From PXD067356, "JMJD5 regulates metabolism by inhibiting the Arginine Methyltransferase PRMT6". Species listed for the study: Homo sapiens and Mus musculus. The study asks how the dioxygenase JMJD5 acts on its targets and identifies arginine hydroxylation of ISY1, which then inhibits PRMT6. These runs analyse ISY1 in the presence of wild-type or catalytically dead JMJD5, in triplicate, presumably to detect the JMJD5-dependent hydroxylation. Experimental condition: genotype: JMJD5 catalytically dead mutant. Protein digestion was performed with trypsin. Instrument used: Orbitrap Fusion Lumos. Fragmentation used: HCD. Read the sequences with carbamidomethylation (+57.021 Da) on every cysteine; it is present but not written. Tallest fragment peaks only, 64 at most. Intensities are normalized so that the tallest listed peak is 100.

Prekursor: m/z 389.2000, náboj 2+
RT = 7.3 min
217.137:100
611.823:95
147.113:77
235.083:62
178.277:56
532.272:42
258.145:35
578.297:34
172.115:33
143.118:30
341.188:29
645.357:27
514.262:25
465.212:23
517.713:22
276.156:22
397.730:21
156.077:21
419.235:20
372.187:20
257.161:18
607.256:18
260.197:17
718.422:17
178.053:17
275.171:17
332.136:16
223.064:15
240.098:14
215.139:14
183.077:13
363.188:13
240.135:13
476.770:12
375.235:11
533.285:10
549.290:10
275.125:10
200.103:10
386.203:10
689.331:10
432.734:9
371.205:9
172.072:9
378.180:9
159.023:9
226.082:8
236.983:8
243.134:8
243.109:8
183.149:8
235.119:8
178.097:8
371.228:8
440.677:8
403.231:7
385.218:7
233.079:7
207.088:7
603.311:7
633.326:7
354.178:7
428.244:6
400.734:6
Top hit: AQISCAK
Certainty: 90%
Molecular formula: C31H56N10O11S; Mass error: +0.5 ppm; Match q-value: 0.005; Source protein: Mediator of RNA polymerase II transcription subunit 29 (MED29, Q9NX70)
What each peak is: y(1) 147.11, y(3) 378.18, y(4) 465.21, y(5) 578.30, b(2) 200.10, y(6)-NH3 689.33, b(2)-NH3 183.08